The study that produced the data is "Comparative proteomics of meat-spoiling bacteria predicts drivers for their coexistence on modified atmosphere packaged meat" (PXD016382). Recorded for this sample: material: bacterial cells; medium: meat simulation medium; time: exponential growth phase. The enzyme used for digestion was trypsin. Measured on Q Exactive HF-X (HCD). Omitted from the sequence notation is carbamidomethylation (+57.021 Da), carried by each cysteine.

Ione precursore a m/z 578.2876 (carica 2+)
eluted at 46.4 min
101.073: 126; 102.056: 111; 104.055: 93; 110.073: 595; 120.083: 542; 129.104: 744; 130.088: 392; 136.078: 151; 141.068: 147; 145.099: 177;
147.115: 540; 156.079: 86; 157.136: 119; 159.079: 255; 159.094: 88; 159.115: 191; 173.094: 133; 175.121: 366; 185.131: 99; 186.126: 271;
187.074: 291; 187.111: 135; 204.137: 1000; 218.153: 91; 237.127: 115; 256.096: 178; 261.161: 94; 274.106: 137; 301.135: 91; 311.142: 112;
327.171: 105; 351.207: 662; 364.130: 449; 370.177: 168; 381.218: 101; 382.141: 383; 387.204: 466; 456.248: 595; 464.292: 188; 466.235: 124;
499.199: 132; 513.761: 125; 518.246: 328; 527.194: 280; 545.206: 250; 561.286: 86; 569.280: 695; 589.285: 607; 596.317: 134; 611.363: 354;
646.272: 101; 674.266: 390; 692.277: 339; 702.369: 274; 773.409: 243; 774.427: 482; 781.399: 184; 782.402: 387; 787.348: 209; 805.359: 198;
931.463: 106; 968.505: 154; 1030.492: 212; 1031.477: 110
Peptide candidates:
1. EDHYFIFGK (almost certain)
Modified residues: none
Chemical formula: C56H74N12O15
Monoisotopic mass: 1154.5397 Da
Precursor mass error: +18.1 ppm
Matched intensity: 61%
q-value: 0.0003
Protein match: Putative tRNA (cytidine(34)-2'-O)-methyltransferase (trmL, A0A4R9CJE0)
Organism: Carnobacterium divergens
Order not fixed by the main ion series: none
Fragment assignments:
a1	102.056
Imm-H	110.073
Imm-F	120.083
y1-H2O	129.104
y1-NH3	130.088
Imm-Y	136.078
y1	147.115
y2-H2O	186.126
y2-NH3	187.111
y2	204.137
FI internal	261.161
HY internal	301.135
YF internal	311.142
y3	351.207
b3-H2O	364.130
b3	382.141
y7^2	456.248
y4	464.292
y8^2	513.761
b4-H2O	527.194
b4	545.206
HYFI internal	561.286
precursor-H2O^2	569.280
y5	611.363
b5-H2O	674.266
b5	692.277
y6	774.427
b6-H2O	787.348
b6	805.359
Probably mixed in: TAQFHCTLALAMPDR [z=3] - b2 173.094, y1 175.121, y3 387.204, y4 518.246, y5 589.285, y6 702.369, y7 773.409, b9 1030.492